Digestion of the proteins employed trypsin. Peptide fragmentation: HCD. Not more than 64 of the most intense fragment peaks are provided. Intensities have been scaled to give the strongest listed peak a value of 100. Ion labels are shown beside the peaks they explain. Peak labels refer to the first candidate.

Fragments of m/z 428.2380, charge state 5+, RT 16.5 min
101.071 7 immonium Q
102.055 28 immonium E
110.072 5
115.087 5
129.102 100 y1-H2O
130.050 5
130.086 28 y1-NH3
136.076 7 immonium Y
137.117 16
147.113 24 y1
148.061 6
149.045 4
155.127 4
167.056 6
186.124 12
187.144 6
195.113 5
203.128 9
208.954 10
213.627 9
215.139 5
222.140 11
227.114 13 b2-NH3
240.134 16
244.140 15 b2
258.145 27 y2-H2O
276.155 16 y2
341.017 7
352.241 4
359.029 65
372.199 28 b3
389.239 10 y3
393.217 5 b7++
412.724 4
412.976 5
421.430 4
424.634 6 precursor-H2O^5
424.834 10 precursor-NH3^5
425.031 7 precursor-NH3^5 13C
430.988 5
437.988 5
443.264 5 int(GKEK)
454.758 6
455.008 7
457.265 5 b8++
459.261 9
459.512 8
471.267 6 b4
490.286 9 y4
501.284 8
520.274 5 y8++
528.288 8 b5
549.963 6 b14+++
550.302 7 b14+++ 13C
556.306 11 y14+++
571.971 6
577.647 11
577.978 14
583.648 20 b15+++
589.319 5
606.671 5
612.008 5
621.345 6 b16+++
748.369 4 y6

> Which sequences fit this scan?
SRQVGKEKGKYKEETIEK (prob. 99%)